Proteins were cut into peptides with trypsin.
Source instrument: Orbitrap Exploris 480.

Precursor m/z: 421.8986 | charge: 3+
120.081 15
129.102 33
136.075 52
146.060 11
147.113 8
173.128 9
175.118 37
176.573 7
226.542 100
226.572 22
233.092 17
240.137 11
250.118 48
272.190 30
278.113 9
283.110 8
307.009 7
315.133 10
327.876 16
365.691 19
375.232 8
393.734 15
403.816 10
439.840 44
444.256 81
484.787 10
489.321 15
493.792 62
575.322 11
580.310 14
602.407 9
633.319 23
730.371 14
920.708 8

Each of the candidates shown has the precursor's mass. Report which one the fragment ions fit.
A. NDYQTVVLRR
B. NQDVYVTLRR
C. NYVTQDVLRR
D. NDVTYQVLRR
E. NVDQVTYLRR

C (NYVTQDVLRR).

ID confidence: 0.99
Ions assigned:
136.08: Y immonium
175.12: y(1)
250.12: a(2)
272.19: y(4)^2+
278.11: b(2)
393.73: y(6)^2+
444.26: y(7)^2+
484.79: y(8)-H2O^2+
493.79: y(8)^2+
575.32: y(9)^2+